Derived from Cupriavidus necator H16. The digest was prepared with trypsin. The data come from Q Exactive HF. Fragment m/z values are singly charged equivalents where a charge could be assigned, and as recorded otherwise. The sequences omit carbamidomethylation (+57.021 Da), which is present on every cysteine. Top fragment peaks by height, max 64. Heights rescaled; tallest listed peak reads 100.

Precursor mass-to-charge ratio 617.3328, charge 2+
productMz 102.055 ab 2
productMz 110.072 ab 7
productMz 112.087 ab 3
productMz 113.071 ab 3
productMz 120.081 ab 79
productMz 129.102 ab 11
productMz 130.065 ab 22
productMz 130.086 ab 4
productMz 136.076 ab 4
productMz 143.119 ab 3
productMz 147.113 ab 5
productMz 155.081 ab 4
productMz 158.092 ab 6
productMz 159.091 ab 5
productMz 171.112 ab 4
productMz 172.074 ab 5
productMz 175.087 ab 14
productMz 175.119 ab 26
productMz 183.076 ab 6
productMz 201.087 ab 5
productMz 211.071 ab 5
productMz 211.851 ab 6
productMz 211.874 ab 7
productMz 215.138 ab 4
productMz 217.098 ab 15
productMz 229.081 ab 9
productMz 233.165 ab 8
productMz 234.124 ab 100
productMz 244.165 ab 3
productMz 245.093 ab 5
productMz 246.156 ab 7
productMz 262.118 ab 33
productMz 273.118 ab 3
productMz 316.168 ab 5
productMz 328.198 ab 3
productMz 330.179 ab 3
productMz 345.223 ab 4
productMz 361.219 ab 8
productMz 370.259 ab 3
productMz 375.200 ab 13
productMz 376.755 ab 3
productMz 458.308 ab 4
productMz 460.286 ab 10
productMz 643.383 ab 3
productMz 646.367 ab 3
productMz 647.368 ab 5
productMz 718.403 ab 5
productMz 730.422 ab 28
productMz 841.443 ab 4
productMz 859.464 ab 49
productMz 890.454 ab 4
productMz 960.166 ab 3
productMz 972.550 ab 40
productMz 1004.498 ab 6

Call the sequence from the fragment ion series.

Precursor m/z 617.3328 at 2+ works out to 1232.651 Da neutral mass.

Series: y; read from: C-terminus; start: water plus a proton (19.018):
y1 175.119: +156.101 = R
y2 246.156: +71.037 = A
y3 345.223: +99.067 = V
y4 458.308: +113.085 = L/I
y6 643.383: +185.075 = a gap that may be A + N, or G + Q (this step gives no order)
y7 730.422: +87.039 = S
y8 859.464: +129.042 = E
y9 972.550: +113.086 = L/I
Final y -> MH+: 261.11 = a gap that may be F + N (this step gives no order)

b series | from N-terminus | start H+ (1.007):
b2 262.118: +261.111 = a gap that may be F + N (this step gives no order)
b3 375.200: +113.082 = L/I

So far the sequence reads <261.111>LES<185.075>LVAR, with masses in place of the unread parts. L is written for L/I.

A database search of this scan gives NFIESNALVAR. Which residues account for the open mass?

The gap of 261.111 is NF, calculated 261.111.
The gap of 185.075 is NA, calculated 185.080.
Peptide mass: 1232.651 Da (calculated).

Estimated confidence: 99%
Peak assignments: imm. E at 102.06, imm. R-NH3 at 112.09, imm. F at 120.08, internal VA-CO at 143.12, y1-NH3+ at 158.09, internal VA at 171.11, y1+ at 175.12, a2+ at 234.12, b2-NH3+ at 245.09, y2+ at 246.16, b2+ at 262.12, internal SNA at 273.12, y3-NH3+ at 328.20, y3+ at 345.22, b3+ at 375.20, y4+ at 458.31, y6+ at 643.38, y7+ at 730.42, y8-H2O+ at 841.44, y8+ at 859.46, y9+ at 972.55